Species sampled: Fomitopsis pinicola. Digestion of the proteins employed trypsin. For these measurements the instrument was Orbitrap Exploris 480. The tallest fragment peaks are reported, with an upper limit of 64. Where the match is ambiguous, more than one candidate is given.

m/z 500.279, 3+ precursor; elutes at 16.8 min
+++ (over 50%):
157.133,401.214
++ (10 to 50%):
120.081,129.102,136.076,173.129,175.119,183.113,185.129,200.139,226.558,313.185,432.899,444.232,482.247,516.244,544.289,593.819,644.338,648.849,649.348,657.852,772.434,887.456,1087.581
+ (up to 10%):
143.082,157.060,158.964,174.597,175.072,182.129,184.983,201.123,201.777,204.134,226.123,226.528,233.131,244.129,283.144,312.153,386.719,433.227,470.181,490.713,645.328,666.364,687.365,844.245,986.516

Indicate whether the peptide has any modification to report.
Negative.

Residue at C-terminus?
Arginine [R].

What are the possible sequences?
AIQVTVDKKDPER
Chance of being right: 0.99

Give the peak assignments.
157.133	a2
173.129	internal-VT-CO
175.119	y1
183.113	internal-VT-H2O
185.129	b2
201.123	internal-VT
244.129	internal-DK
313.185	b3
386.719	y6++
401.214	y3
444.232	y7++
516.244	y4
544.289	y9++
593.819	y10++
644.338	y5
648.849	y11-H2O++
649.348	y11-NH3++
657.852	y11++
772.434	y6
887.456	y7
986.516	y8
1087.581	y9